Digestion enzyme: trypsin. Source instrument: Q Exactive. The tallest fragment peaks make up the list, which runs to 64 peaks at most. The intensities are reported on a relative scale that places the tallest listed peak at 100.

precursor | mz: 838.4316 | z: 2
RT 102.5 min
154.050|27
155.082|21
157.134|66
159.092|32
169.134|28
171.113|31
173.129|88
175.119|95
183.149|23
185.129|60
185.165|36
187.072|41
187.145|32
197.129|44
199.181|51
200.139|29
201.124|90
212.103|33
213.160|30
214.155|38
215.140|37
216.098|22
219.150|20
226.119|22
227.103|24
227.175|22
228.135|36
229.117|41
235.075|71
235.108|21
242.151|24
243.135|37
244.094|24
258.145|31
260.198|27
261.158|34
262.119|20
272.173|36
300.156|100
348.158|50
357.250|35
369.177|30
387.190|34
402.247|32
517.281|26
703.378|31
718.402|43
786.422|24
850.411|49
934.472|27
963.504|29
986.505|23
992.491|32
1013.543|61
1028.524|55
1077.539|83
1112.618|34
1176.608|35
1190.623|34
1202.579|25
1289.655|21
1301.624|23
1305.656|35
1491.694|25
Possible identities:
* SLGELVNLM[Oxidation]SVDVQR 90%
Mods: oxidation on M9
Formula: C70H122N20O25S
Precursor error: -7.4 ppm
Share of listed intensity explained: 34%
Backbone bonds with an ion: 10 of 14
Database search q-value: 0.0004
Matched peaks: y1 175.119, y3 402.247, y6 703.378, y7 850.411, y8 963.504, y9 1077.539, y10 1176.608, b2 201.124, b3 258.145, b4 387.190, y9-CH4SO 1013.543, b4-H2O 369.177, a2 173.129, int. LGE 300.156, int. LM[Oxidation]S 348.158